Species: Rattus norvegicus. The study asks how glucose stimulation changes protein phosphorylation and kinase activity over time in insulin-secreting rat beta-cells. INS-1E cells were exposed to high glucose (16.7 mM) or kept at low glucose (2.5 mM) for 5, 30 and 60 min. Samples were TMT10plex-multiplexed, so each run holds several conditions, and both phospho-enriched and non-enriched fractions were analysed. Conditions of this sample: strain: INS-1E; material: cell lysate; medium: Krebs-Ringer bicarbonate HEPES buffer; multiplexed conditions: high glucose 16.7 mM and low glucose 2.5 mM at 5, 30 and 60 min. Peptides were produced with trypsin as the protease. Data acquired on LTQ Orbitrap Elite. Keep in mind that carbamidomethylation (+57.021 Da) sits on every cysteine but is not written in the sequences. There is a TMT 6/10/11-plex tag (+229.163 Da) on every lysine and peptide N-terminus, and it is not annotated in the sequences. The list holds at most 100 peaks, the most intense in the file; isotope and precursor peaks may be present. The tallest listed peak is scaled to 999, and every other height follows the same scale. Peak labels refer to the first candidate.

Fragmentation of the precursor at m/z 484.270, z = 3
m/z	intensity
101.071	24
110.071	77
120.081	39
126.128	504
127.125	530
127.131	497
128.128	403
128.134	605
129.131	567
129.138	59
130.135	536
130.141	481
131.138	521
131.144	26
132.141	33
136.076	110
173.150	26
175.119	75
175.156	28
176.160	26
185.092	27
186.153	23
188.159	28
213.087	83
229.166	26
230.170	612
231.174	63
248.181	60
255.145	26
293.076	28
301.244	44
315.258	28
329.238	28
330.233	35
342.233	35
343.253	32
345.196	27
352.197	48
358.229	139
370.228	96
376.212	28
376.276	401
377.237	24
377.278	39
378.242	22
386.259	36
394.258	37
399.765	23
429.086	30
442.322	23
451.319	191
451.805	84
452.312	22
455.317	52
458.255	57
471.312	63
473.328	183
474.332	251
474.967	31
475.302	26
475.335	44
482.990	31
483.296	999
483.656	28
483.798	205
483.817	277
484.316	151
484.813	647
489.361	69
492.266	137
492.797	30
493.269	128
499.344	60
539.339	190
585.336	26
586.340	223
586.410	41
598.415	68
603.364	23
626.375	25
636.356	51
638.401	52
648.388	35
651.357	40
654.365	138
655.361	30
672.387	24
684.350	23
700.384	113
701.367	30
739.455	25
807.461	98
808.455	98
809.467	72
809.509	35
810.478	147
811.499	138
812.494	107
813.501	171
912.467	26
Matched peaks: 376.28: y1+ +K, 539.34: y2+ +Y, 654.37: y3+ +D, 376.21: y4++ +P, 358.23: b1+ +Q, 471.31: b2+ +I, 586.34: b3+ +D, 700.38: b4+ +N, 912.47: b6+ +PD, 636.36: y3-H2O+, 330.23: a1+, 672.39: a4+, 101.07: Q immonium, 136.08: Y immonium, 230.17: cleaved tag, 126.13: reporter ion, 127.13: reporter ion, 127.13: reporter ion, 128.13: reporter ion, 128.13: reporter ion, 129.13: reporter ion, 129.14: reporter ion, 130.14: reporter ion, 130.14: reporter ion, 131.14: reporter ion, 131.14: reporter ion, 132.14: reporter ion iso1, 231.17: cleaved tag iso1, 377.28: y1+ iso1
Candidate: QIDNPDYK
Certainty: confident, 99%
PTMs: only the fixed ones; Chemical formula: C59[13C]8H105N13[15N]2O20; Calculated mass: 1449.7869 Da; Bond coverage: 7 of 7; Organism: Rattus norvegicus; Observed mass: 1449.788 Da; Order not fixed by the main ion series: none